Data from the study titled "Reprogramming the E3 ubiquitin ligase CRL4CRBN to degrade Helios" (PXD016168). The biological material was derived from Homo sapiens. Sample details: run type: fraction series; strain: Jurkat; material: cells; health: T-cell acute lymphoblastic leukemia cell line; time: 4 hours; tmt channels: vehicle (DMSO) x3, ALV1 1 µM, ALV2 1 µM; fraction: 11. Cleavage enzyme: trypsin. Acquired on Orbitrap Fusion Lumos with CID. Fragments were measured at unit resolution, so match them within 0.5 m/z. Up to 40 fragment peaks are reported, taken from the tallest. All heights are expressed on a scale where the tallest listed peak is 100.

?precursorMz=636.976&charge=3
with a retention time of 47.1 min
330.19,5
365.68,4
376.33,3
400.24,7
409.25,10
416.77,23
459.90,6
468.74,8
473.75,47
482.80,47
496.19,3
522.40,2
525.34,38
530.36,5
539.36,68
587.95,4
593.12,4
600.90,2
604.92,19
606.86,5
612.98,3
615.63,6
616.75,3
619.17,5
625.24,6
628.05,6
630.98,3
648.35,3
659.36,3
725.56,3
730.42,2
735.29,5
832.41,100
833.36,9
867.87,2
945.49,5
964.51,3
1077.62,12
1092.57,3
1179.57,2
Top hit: (tmt)-YEHASFIPSC(cam)TPDR, probability 99%
Calculated mass: 1907.9039 Da | Explained intensity: 63% | Bond coverage: 9 of 13 | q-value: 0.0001 | Taxon: Homo sapiens | Measured neutral mass: 1907.906 Da | Residues whose order the peaks leave open: Y1-E2, C10-D13
Peaks accounted for: 330.19 (b3++), 365.68 (b4++), 409.25 (b5++), 416.77 (y7++), 482.80 (b6++), 522.40 (b2), 539.36 (b7++), 587.95 (b8++), 648.35 (y5), 659.36 (b3), 730.42 (b4), 735.29 (y6), 832.41 (y7), 833.36 (y7 13C), 867.87 (b13++), 945.49 (y8), 964.51 (b6), 1077.62 (b7), 1092.57 (y9), 1179.57 (y10)